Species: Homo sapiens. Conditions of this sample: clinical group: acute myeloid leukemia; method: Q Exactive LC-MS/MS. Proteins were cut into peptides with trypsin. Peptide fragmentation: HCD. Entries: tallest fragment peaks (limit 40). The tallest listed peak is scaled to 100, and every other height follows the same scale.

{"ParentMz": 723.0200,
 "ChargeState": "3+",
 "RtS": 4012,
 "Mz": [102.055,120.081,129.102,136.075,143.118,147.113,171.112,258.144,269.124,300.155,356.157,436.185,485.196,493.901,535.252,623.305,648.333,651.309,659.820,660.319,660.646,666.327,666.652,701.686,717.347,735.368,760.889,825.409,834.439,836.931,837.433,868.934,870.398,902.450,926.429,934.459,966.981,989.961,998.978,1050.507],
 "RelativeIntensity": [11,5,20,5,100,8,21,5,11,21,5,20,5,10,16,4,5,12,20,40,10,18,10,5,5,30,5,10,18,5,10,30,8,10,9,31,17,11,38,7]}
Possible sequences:
1) GIEMSEVRLNLDKM(ox)MEQK: 0.80
2) GIEMSEVRLNLDKMM(ox)EQK: 0.10
Localization is not certain.
Source protein: Dihydrolipoyl dehydrogenase, mitochondrial (DLD, P09622)
Protein's organism: Homo sapiens
Precursor neutral mass: 2166.038 Da
Peak identities under the best match:
  147.11 y1
  535.25 y4
  760.89 y12²⁺
  825.41 y13²⁺
  868.93 y14²⁺
  934.46 y15²⁺
  623.31 y15³⁺
  998.98 y16²⁺
  171.11 b2
  300.16 b3
  902.45 b8
  129.10 y1-H2O
  258.14 y2-NH3
  836.93 y14-CH4SO²⁺
  966.98 y16-CH4SO²⁺
  989.96 y16-H2O²⁺
  143.12 a2
  701.69 p-CH4SO³⁺
  717.35 p-NH3³⁺
  102.06 Imm-E
  837.43 y14-CH4SO²⁺ M+1